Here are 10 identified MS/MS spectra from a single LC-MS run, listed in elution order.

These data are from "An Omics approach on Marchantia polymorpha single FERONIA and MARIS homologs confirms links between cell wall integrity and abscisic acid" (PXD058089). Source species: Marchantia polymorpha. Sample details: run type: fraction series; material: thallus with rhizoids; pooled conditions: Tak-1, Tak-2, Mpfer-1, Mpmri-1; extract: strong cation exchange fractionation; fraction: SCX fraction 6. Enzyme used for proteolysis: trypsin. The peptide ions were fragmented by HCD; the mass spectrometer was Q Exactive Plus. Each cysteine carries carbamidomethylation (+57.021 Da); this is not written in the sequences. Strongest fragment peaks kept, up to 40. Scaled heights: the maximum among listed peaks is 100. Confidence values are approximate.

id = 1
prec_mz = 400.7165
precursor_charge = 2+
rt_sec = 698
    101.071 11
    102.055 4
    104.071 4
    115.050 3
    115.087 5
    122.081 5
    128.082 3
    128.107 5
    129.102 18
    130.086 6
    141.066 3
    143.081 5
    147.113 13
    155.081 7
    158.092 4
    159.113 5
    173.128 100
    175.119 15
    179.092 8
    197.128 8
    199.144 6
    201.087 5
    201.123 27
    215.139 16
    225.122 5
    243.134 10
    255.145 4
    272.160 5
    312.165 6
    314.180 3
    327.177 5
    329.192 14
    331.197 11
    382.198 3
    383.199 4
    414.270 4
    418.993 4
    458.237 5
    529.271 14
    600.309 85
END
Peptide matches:
- TVAAEGPR	almost certain, 99%
Mods: none
Intensity explained: 62%
Cleavages seen: 5 of 7
Order not shown by the fragments: T1-V2, G6-P7
Marked peaks: 173.13 = a2 | 600.31 = y6 | 201.12 = b2 | 175.12 = y1 | 329.19 = y3 | 155.08 = GP internal | 312.17 = y3-17 | 458.24 = y4 | 272.16 = b3 | 115.09 = AA-28 internal | 143.08 = AA internal | 201.09 = AE internal | 102.06 = imm(E) | 158.09 = y1-17 | 255.15 = y2-17

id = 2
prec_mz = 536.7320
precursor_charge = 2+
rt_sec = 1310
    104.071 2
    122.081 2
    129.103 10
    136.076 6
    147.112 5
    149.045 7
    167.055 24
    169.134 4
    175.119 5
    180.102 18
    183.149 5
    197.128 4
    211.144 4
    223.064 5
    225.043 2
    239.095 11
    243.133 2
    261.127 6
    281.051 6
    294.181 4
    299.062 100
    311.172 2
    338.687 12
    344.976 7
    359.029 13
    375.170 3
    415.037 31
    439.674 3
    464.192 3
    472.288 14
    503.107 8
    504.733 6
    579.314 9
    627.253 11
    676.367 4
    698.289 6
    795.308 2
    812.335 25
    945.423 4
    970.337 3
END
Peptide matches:
- LM[Oxidation]NAYCER	almost certain, 99%
Mods: oxidation on M2
Intensity explained: 20%
Cleavages seen: 5 of 7
Protein: Small ubiquitin-related modifier (AXG93_4324s1380, A0A176W1D5)
Order not shown by the fragments: L1-M2, C6-E7
Marked peaks: 812.34 = y6 | 627.25 = y4 | 504.73 = precursor-64^2+ | 261.13 = b2 | 698.29 = y5 | 136.08 = imm(Y) | 175.12 = y1 | 197.13 = b2-64 | 464.19 = y3 | 375.17 = b3 | 795.31 = y6-17 | 311.17 = b3-64

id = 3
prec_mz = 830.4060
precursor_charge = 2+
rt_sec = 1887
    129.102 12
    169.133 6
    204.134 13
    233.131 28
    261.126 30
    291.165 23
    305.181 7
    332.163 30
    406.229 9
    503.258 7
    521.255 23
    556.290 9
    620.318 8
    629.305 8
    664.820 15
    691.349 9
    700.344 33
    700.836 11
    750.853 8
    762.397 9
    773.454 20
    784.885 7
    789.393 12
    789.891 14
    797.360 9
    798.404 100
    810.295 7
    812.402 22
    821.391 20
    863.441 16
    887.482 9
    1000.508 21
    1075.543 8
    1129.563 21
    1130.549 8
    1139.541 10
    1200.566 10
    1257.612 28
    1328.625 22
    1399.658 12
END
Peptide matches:
- M[Oxidation]LAAGAEHTAAVTESGK	almost certain, 99%
Mods: oxidation on M1
Intensity explained: 77%
Cleavages seen: 13 of 16
Protein: RCC1-like domain-containing protein (AXG93_4080s1070, A0A176VV40)
Order not shown by the fragments: M1-L2, T13-E14, G16-K17
Marked peaks: 798.40 = precursor-64^2+ | 700.34 = y15^2+ | 261.13 = b2 | 332.16 = b3 | 1257.61 = y13 | 233.13 = a2 | 291.17 = y3 | 521.26 = y5 | 1328.63 = y14 | 1129.56 = y11 | 1000.51 = y10 | 821.39 = precursor-18^2+ | 863.44 = y9 | 664.82 = y14^2+ | 204.13 = y2 | 1399.66 = y15 | 129.10 = y1-18 | 1139.54 = b12 | 1200.57 = y12 | 762.40 = y8 | 691.35 = y7 | 797.36 = b8 | 629.31 = y13^2+ | 1075.54 = b12-64 | 620.32 = y6

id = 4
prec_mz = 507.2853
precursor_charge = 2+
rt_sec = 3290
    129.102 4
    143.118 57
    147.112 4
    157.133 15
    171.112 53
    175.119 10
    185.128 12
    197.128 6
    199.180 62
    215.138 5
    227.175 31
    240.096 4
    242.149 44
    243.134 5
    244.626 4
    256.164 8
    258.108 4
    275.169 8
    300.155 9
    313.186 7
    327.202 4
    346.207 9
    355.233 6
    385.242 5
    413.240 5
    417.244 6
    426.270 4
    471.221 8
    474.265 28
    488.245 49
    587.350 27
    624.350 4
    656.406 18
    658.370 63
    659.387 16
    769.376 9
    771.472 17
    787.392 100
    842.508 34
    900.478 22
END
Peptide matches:
- ILEGLPSER	almost certain, 99%
Mods: none
Intensity explained: 40%
Cleavages seen: 5 of 8
Order not shown by the fragments: E3-G4, P6-E8
Marked peaks: 787.39 = y7 | 199.18 = a2 | 488.25 = y4 | 227.18 = b2 | 900.48 = y8 | 175.12 = y1 | 769.38 = y7-18 | 300.16 = LEG internal | 471.22 = y4-17 | 385.24 = a4 | 413.24 = b4 | 244.63 = y4^2+
Likely co-fragmented peptide: AVALALGAAGAK (2+, m/z 506.81): 147.11 = y1 | 171.11 = b2 | 242.15 = b3 | 275.17 = y3 | 346.21 = y4 | 355.23 = b4 | 417.24 = y5 | 426.27 = b5 | 474.27 = y6 | 587.35 = y7 | 771.47 = y9 | 842.51 = y10

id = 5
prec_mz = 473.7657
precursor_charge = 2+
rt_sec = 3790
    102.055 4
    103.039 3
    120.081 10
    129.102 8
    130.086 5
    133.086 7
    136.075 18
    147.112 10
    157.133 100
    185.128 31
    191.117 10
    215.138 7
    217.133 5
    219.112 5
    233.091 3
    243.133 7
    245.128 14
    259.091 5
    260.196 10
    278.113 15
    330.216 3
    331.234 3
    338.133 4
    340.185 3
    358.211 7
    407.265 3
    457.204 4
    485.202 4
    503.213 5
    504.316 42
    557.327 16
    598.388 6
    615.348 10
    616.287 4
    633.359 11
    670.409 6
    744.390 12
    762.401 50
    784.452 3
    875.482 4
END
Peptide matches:
- ALEEPFIK	almost certain, 99%
Mods: none
Intensity explained: 76%
Cleavages seen: 7 of 7
Order not shown by the fragments: none
Marked peaks: 157.13 = a2 | 762.40 = y6 | 504.32 = y4 | 185.13 = b2 | 245.13 = PF internal | 744.39 = y6-18 | 633.36 = y5 | 615.35 = y5-18 | 120.08 = imm(F) | 147.11 = y1 | 260.20 = y2 | 129.10 = y1-18 | 358.21 = PFI internal | 243.13 = LE internal | 215.14 = LE-28 internal | 217.13 = PF-28 internal | 503.21 = EEPF internal | 130.09 = y1-17 | 259.09 = EE internal | 875.48 = y7 | 102.06 = imm(E) | 407.27 = y3

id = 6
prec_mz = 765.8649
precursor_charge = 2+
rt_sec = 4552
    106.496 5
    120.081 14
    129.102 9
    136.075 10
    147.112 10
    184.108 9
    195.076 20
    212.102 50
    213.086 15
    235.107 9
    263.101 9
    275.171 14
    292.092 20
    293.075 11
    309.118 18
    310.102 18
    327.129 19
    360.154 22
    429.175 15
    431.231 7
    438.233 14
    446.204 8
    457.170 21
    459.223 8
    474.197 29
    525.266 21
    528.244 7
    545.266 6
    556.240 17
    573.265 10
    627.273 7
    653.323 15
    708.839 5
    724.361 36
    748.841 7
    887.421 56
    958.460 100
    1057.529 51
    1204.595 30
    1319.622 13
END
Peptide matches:
- NPDFVAYAQSYGAK	almost certain, 99%
Mods: none
Intensity explained: 91%
Cleavages seen: 12 of 13
Order not shown by the fragments: G12-A13
Marked peaks: 958.46 = y9 | 887.42 = y8 | 1057.53 = y10 | 212.10 = b2 | 724.36 = y7 | 1204.60 = y11 | 474.20 = b4 | 360.15 = PDF internal | 457.17 = b4-17 | 525.27 = y5 | 195.08 = b2-17 | 327.13 = b3 | 309.12 = b3-18 | 310.10 = b3-17 | 556.24 = b5-17 | 213.09 = PD internal | 653.32 = y6 | 438.23 = y4 | 120.08 = imm(F) | 275.17 = y3 | 1319.62 = y12 | 147.11 = y1 | 573.27 = b5 | 136.08 = imm(Y) | 129.10 = y1-18 | 263.10 = DF internal | 184.11 = a2 | 235.11 = AY internal | 459.22 = PDFV internal | 446.20 = a4 | 627.27 = b6-17 | 545.27 = a5 | 708.84 = y13^2+

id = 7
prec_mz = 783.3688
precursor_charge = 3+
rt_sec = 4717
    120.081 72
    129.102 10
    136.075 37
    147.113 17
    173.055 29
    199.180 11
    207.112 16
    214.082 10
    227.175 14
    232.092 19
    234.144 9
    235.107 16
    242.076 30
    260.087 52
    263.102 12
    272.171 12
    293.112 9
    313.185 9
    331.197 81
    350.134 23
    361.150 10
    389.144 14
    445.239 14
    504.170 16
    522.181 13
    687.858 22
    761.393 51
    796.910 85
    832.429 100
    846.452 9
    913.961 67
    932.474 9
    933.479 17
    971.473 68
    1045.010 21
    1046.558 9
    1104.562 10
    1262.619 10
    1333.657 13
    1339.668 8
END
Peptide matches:
- DGSFDYAAFNRPQGLTYNPSK	almost certain, 99%
Mods: none
Intensity explained: 87%
Cleavages seen: 13 of 20
Order not shown by the fragments: D1-G2, N10-R11, P12-Y17
Marked peaks: 832.43 = y15^2+ | 796.91 = y14^2+ | 331.20 = y3 | 120.08 = imm(F) | 971.47 = y17^2+ | 913.96 = y16^2+ | 260.09 = b3 | 761.39 = y13^2+ | 136.08 = imm(Y) | 242.08 = b3-18 | 173.06 = b2 | 350.13 = SFD internal | 687.86 = y12^2+ | 1045.01 = y18^2+ | 232.09 = a3 | 147.11 = y1 | 207.11 = SF-28 internal | 235.11 = SF internal | 504.17 = b5-18 | 445.24 = y4 | 389.14 = b4-18 | 522.18 = b5 | 263.10 = FD internal | 129.10 = y1-18 | 1104.56 = y10 | 313.19 = y3-18 | 234.14 = y2

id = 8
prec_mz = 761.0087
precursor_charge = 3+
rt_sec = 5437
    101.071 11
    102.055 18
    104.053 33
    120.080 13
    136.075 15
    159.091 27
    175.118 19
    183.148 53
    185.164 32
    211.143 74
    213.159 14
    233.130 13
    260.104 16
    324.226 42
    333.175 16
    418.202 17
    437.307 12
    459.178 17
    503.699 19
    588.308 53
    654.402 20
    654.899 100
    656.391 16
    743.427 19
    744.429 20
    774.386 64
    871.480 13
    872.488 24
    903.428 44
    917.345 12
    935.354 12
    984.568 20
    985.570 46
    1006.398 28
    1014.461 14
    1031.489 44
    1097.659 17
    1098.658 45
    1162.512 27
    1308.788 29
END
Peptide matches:
- M[Oxidation]LEDAETEALMQEWGLNER	almost certain, 99%
Mods: oxidation on M1
Intensity explained: 36%
Cleavages seen: 8 of 18
Protein: LysM domain-containing protein (AXG93_4448s1050, A0A176VD03)
Order not shown by the fragments: M1-E8, L10-M11, G15-L16, N17-E18
Marked peaks: 774.39 = y6 | 588.31 = y5 | 1031.49 = y8 | 903.43 = y7 | 104.05 = imm(M) | 1006.40 = b9 | 159.09 = imm(W) | 175.12 = y1 | 102.06 = imm(E) | 418.20 = y3 | 1014.46 = y8-17 | 233.13 = a2 | 917.35 = b8-18 | 935.35 = b8 | 101.07 = imm(Q)

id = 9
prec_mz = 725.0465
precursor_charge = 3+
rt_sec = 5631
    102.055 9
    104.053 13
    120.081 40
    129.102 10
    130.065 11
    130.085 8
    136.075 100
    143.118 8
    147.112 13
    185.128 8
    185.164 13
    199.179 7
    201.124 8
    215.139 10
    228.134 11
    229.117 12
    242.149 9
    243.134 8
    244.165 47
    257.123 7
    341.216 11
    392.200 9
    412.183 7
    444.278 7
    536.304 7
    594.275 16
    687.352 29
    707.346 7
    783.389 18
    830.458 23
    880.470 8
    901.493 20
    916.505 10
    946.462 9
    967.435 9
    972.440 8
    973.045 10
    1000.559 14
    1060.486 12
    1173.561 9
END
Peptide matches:
- AANGIWNADFIVAGDTISIPK	highly likely, 90%
Mods: none
Intensity explained: 39%
Cleavages seen: 8 of 20
Protein: LysM domain-containing protein (AXG93_4443s1020, A0A176VVJ9)
Order not shown by the fragments: A1-N3, G4-F10, G14-I17, S18-I19
Marked peaks: 244.17 = y2 | 120.08 = imm(F) | 830.46 = y8 | 901.49 = y9 | 1000.56 = y10 | 147.11 = y1 | 1060.49 = b10 | 228.13 = VAG internal | 341.22 = IVAG internal | 129.10 = y1-18 | 1173.56 = b11 | 130.09 = y1-17 | 444.28 = y4 | 257.12 = b3

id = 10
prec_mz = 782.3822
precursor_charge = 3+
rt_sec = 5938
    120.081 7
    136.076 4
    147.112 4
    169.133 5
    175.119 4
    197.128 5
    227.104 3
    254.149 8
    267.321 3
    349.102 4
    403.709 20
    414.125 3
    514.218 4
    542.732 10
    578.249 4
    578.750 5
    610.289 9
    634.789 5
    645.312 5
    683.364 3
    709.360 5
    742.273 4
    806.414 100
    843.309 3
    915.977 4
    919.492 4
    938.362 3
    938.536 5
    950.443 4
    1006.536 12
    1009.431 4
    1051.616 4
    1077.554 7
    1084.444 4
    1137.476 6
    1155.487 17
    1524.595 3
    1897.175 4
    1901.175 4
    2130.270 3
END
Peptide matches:
- DGSGDFYTIAGALASIPVYNSAR	almost certain, 99%
Mods: none
Intensity explained: 70%
Cleavages seen: 11 of 22
Protein: Pectinesterase (AXG93_1154s1860, A0A176WRJ2)
Order not shown by the fragments: D1-Y7, I9-G11, Y19-A22
Marked peaks: 806.41 = y7 | 403.71 = y7^2+ | 1155.49 = b12 | 1006.54 = y9 | 610.29 = y5 | 1077.55 = y10 | 120.08 = imm(F) | 1137.48 = b12-18 | 169.13 = PV-28 internal | 197.13 = PV internal | 709.36 = y6 | 175.12 = y1 | 742.27 = b7 | 919.49 = y8 | 1084.44 = b11 | 1009.43 = b10-18 | 136.08 = imm(Y) | 843.31 = b8 | 414.13 = b5-18